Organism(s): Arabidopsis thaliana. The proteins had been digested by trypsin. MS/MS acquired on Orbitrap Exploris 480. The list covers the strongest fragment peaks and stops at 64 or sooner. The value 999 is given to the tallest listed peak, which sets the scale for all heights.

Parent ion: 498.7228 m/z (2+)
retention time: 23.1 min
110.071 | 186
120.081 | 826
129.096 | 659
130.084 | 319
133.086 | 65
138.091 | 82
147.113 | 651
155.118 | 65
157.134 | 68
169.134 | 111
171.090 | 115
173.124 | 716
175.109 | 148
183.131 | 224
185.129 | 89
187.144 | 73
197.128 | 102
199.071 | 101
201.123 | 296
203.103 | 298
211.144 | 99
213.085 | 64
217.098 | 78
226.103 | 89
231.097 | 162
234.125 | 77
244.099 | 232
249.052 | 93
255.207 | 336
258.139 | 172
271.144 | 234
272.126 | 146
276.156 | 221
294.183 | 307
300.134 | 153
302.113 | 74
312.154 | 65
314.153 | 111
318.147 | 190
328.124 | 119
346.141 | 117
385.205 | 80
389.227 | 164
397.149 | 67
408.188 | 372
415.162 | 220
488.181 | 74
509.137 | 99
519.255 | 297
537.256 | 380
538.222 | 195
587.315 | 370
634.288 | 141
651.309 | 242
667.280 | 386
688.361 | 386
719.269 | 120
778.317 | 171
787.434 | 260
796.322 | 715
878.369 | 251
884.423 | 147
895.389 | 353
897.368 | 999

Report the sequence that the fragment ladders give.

Precursor m/z 498.7228, charge 2+, neutral mass 995.431 Da.

With water plus a proton (19.018) as the starting point, the y ladder from the C-terminus reads:
y1 147.113: +128.095 = K
y2 276.156: +129.043 = E
y? 667.280: +391.124 = unidentified residues
y? 796.322: +129.042 = E
y? 897.368: +101.046 = T
Remaining mass between the last y ion and MH+: 99.07 = V

These singly charged ions give only part of the sequence: VTE<391.124>EK.

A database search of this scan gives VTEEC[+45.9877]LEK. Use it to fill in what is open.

Gap 391.124 -> EC[+45.9877]L (391.124)
Whole peptide: calculated 995.430 Da, measured 995.431.

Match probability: 98%
Annotated peaks:
147.113 y1
276.156 y2
667.280 y5
796.322 y6
897.368 y7
201.123 b2
130.084 y1-NH3
778.317 y6-H2O
312.154 b3-H2O
509.137 internal TEEC[+45.9877]